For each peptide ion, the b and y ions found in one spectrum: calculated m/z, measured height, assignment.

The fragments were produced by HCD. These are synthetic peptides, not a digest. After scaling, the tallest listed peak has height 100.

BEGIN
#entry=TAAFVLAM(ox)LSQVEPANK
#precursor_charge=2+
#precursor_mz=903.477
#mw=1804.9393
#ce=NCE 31
m/z                 relative abundance  ion
-----------------------------------------------------------
147.113             5                   y1
173.092             17                  b2
244.129             40                  b3
261.156             16                  y2
332.193             5                   y3
391.198             22                  b4
429.246             100                 y4
490.266             13                  b5
558.288             16                  y5
603.350             6                   b6
657.357             10                  y6
674.387             5                   b7
785.415             6                   y7
821.423             5                   b8
872.447             21                  y8
934.507             4                   b9
985.531             10                  y9
1132.567            9                   y10
1203.604            17                  y11
1316.688            13                  y12
1415.756            3                   y13
END

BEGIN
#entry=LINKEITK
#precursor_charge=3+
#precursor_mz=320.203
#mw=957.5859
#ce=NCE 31
m/z                 relative abundance  ion
-----------------------------------------------------------
147.113             71                  y1
248.160             100                 y2
361.245             40                  y3
366.716             10                  y6++
490.287             44                  y4
598.356             7                   b5
618.382             40                  y5
732.425             58                  y6
END

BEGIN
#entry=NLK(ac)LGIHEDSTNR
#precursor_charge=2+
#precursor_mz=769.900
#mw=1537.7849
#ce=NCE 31
m/z                 relative abundance  ion
-----------------------------------------------------------
228.134             8                   b2
398.240             69                  b3
429.689             9                   y7++
477.242             25                  y4
514.741             24                  y9++
571.283             8                   y10++
592.269             10                  y5
656.336             51                  y11++
712.878             23                  y12++
721.311             12                  y6
858.370             57                  y7
971.454             10                  y8
1028.476            100                 y9
1141.560            76                  y10
1311.665            27                  y11
END

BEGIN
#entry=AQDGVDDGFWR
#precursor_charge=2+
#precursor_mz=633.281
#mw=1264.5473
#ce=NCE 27
m/z                 relative abundance  ion
-----------------------------------------------------------
175.119             6                   y1
200.103             55                  b2
315.130             16                  b3
361.198             8                   y2
372.151             4                   b4
471.220             4                   b5
508.267             2                   y3
565.288             22                  y4
586.247             1                   b6
597.762             6                   y10++
680.315             18                  y5
795.342             57                  y6
894.410             9                   y7
951.432             36                  y8
1066.459            100                 y9
END

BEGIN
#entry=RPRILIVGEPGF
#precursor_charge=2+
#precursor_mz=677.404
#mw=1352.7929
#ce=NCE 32
m/z                 relative abundance  ion
-----------------------------------------------------------
166.086             13                  y1
223.108             10                  y2
254.161             10                  b2
320.160             89                  y3
375.261             4                   b6++
410.262             1                   b3
424.795             7                   b7++
453.306             8                   b8++
517.827             100                 b9++
566.353             16                  b10++
594.864             15                  b11++
599.353             3                   y11++
605.293             1                   y6
749.514             3                   b6
848.583             2                   b7
905.604             13                  b8
1034.647            25                  b9
1100.646            7                   y10
1197.699            7                   y11
END

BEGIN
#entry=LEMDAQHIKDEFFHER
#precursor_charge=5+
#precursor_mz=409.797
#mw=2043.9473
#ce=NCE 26
m/z                 relative abundance  ion
-----------------------------------------------------------
175.119             10                  y1
221.114             10                  y3++
243.134             14                  b2
294.648             7                   y4++
304.162             13                  y2
368.182             9                   y5++
369.845             2                   y8+++
407.540             2                   y9+++
432.704             9                   y6++
441.220             28                  y3
453.226             21                  y10+++
489.201             2                   b4
495.913             7                   y11+++
519.592             29                  y12+++
554.265             16                  y8++
557.934             100                 y13+++
588.289             22                  y4
601.614             5                   y14+++
610.807             13                  y9++
679.336             21                  y10++
735.357             14                  y5
743.365             3                   y11++
836.397             2                   y13++
864.400             3                   y6
979.427             6                   y7
1107.522            3                   y8
END

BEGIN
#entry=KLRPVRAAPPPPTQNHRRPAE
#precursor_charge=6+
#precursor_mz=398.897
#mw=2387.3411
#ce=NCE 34
m/z                 relative abundance  ion
-----------------------------------------------------------
148.060             3                   y1
274.520             2                   b7+++
298.199             100                 b8+++
316.150             3                   y3
330.550             49                  b9+++
362.901             2                   b10+++
375.758             1                   b6++
383.209             2                   y6++
411.277             2                   b7++
440.231             8                   y7++
446.796             53                  b8++
472.251             4                   y4
495.322             9                   b9++
504.260             18                  y8++
554.784             27                  y9++
603.310             56                  y10++
651.837             3                   y11++
END